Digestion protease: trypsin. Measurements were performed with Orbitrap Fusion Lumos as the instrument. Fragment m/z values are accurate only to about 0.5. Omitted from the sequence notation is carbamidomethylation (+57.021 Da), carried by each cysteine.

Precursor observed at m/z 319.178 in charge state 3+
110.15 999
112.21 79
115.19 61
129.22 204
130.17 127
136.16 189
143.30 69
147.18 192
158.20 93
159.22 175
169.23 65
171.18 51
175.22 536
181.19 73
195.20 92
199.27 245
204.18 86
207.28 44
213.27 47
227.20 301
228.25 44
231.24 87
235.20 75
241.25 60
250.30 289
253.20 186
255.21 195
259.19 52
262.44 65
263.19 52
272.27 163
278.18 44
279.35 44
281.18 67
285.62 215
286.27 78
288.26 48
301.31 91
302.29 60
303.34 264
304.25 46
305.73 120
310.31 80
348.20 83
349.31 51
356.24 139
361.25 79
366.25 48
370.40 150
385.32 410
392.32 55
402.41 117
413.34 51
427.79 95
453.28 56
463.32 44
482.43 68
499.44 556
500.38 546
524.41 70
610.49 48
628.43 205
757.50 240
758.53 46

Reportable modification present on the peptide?
No modification to report.

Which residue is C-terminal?
Arginine [R].

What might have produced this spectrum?
TPEEPVKR, 99%

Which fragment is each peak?
y4 = 499.44, y1 = 175.22, y3-NH3 = 385.32, y4^2+ = 250.30, y2 = 303.34, b2 = 199.27, y6 = 757.50, y7^3+ = 285.62, y5 = 628.43, y6-H2O^2+ = 370.40, y5-H2O^2+ = 305.73, y3 = 402.41, y7^2+ = 427.79, y1-NH3 = 158.20, b3-H2O = 310.31, y2-NH3 = 286.27, b2-H2O = 181.19, y4-NH3 = 482.43, a2 = 171.18, y5-H2O = 610.49, y6 isotope = 758.53

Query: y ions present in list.
y1, y2, y3, y4, y5, y6 and y7.